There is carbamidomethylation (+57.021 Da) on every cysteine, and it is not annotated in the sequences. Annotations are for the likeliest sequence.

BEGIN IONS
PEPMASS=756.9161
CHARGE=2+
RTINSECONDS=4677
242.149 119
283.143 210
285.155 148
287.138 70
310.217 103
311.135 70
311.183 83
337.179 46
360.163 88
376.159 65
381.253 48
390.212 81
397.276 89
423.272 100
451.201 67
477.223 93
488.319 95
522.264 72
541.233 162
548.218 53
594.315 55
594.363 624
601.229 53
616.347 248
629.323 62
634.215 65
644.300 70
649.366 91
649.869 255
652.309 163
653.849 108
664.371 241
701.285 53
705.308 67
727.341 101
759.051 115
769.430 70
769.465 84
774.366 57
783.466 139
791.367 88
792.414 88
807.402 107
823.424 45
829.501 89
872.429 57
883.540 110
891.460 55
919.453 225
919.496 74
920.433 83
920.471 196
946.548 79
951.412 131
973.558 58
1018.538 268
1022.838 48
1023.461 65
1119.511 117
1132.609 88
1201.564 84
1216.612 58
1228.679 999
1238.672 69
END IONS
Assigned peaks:
  390.212 y3+ +WGK
  652.309 y5+ +FD
  919.453 y8+ +PVA
  1018.538 y9+ +V
  1228.679 y11+ +PI
  664.371 y12++ +V
  285.155 b3+ +ANV
  594.363 b6+ +PIV
Candidate sequences:
  ANVPIVPVAFDWGK (prob. 90%)
Mods: none
Chemical formula: C73H109N17O18
Intensity explained: 35%
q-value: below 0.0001

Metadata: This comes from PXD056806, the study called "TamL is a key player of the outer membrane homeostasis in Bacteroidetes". organism=Flavobacterium johnsoniae. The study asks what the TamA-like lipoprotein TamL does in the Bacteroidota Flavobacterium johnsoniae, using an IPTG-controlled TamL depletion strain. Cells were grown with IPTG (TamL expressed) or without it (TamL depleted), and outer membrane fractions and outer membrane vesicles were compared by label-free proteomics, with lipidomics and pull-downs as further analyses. Sample conditions: medium: CYE medium. Protein digestion was performed with trypsin. The peptides were measured on timsTOF Pro.